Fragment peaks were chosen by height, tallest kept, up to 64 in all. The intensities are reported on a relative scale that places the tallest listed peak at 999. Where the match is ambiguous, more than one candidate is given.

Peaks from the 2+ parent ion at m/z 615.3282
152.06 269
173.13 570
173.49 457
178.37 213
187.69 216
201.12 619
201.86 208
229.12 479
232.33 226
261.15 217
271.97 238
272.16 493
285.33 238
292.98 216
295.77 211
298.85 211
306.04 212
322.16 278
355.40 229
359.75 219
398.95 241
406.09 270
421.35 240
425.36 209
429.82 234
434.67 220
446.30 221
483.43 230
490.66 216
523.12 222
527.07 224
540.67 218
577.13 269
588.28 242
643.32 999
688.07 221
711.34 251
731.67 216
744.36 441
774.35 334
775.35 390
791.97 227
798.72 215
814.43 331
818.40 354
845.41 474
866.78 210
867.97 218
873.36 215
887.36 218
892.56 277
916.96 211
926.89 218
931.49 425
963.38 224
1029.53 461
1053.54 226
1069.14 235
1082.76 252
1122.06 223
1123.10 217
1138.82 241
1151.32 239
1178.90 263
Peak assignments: y3 (261.15) | y9 (643.32) | y9^2 (322.16) | y10 (744.36) | y11 (845.41) | y13 (1029.53) | b2 (201.12) | b3 (272.16) | a2 (173.13)
Suggested sequence: TVALTTPGGGGGGGK (confidence 90%)
PTMs: none | Formula: C51H88N16O19 | Mass error: +0.6 ppm | Order not shown by the fragments: T1-V2, P7-G12, G13-K15

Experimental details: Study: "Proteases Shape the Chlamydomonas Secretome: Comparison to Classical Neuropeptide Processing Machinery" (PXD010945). The sample is from Chlamydomonas reinhardtii. Soluble mating secretome separated by SDS-PAGE, gel slices in-gel digested with trypsin; nanoUPLC C18 reversed-phase, 3-35% acetonitrile gradient, Orbitrap Fusion DDA; Mascot search. Conditions of this sample: material: soluble secretome of mating gametes; extract: SDS-PAGE gel slice, tryptic digest. The proteins were cleaved with trypsin. Acquisition was done on Orbitrap Fusion.